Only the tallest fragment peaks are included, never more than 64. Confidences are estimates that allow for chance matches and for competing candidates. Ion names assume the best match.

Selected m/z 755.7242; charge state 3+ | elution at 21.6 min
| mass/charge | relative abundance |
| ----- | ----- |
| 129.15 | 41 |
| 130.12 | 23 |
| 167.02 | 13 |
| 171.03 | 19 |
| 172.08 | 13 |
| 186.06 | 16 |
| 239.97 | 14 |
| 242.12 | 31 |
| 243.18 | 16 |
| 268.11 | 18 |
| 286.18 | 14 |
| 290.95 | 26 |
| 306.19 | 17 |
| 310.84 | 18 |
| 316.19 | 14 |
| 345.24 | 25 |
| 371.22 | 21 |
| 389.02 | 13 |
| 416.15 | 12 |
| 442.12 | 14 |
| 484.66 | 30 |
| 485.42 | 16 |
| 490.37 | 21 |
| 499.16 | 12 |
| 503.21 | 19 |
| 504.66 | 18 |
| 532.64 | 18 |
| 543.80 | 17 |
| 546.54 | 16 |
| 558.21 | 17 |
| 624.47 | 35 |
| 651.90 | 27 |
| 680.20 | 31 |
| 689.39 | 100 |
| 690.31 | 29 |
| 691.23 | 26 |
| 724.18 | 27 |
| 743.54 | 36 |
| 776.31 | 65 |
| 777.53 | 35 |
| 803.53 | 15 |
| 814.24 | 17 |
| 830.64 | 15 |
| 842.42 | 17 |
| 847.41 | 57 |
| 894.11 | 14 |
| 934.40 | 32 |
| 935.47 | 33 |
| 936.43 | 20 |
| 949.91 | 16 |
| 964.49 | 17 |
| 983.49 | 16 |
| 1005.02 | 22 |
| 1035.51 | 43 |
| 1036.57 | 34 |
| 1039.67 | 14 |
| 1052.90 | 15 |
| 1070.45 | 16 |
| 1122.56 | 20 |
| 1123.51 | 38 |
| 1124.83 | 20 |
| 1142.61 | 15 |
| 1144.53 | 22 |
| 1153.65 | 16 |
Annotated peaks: 689.39 y7, 345.24 y7++, 776.31 y8 +S, 847.41 y9 +A, 934.40 y10 +S, 1035.51 y11 +T, 1122.56 y12 +S, 242.12 b2 +LK, 371.22 b3 +E, 129.15 y1-H2O, 186.06 y2-H2O or b3++, 690.31 y7 13C, 1036.57 y11 13C
Plausible peptides:
1. LKEINVGSNSTSTSASPSTLSGK | 0.90
Molecular formula: C93H161N27O38
Precursor mass error: +0.5 ppm
Intensity explained: 34%
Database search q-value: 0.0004
Measured neutral mass: 2264.151 Da

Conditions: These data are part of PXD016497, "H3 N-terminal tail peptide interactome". Derived from Xenopus laevis. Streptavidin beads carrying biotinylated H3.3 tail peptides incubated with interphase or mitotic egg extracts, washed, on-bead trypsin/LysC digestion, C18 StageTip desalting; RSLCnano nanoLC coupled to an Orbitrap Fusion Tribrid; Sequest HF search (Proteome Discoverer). Sample conditions: material: egg extract; extract: biotinylated H3.3 N-terminal tail peptide pull-down, streptavidin beads. The digesting enzyme was trypsin. Fragmented by HCD. The fragment scans are low resolution (about ±0.5 m/z).